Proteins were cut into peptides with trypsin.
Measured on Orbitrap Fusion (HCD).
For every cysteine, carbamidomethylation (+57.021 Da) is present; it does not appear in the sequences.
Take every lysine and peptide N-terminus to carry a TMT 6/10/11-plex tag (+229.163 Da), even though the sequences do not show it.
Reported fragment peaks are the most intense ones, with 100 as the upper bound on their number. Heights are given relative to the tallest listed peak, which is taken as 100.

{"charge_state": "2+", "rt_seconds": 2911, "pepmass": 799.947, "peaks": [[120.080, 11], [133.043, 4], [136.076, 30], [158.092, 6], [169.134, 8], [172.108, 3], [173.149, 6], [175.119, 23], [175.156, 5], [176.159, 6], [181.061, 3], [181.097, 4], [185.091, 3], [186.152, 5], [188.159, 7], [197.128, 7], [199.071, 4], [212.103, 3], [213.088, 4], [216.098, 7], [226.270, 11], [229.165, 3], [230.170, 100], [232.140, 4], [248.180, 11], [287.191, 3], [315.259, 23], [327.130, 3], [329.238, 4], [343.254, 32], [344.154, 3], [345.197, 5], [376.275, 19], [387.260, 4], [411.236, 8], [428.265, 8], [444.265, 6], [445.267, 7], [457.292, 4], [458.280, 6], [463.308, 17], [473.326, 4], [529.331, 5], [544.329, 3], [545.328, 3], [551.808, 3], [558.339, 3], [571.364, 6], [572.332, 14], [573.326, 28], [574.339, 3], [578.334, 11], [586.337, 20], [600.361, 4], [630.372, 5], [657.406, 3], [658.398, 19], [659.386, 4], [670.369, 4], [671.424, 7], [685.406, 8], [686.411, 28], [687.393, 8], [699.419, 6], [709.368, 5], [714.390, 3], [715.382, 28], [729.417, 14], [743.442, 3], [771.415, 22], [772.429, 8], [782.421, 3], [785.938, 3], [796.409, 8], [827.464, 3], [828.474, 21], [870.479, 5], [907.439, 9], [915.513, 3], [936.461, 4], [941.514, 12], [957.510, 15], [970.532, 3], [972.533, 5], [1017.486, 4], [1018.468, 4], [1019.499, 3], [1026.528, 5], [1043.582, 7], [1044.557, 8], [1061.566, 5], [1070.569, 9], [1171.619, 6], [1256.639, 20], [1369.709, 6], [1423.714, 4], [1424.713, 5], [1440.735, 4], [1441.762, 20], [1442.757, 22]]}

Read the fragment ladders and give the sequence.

The 2+ precursor at m/z 799.947 corresponds to a neutral mass of 1597.879 Da.

With water plus a proton (19.018) as the starting point, the y ladder from the C-terminus reads:
y1 175.119: +156.101 = R
y2 232.140: +57.021 = G
y4 428.265: +196.125 = maybe P + V; order not shown
y 771.415: +343.150 = an unread stretch
y 870.479: +99.064 = V
y 941.514: +71.035 = A
y 1070.569: +129.055 = E
y 1256.639: +186.070 = W
Difference between MH+ and the last y ion: 342.25 = L/I with the terminal +229.16

Reading from the N-terminal end, the b series starts at a proton (1.007):
b1 343.254: +342.247 = L/I with the terminal +229.16
b2 529.331: +186.077 = W
b4 729.417: +200.086 = maybe A + E; order not shown
b5 828.474: +99.057 = V
b6 915.513: +87.039 = S
b7 972.533: +57.020 = G
b8 1043.582: +71.049 = A

The complement of y 428.265 lies 128.05 from b 1043.582: Q

The steps fix LWEAVSGAQ<gap 196.125>GR, where a mass stands for residues that they leave open. Read L as L or I.

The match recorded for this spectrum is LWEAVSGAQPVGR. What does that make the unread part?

- PV: calculated 196.121, observed 196.125
The peptide's calculated mass is 1597.878 Da.

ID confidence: 99%
Peak annotations:
y1-NH3 158.092
y1 175.119
SGA internal 216.098
whole tag 230.170
y2 232.140
a1 315.259
b1 343.254
SGAQ internal 344.154
y4-NH3 411.236
y4 428.265
b2 529.331
a3 630.372
b4 729.417
y8 771.415
b5 828.474
y9 870.479
b6 915.513
y10 941.514
b7 972.533
b8 1043.582
y11 1070.569
b9 1171.619
y12 1256.639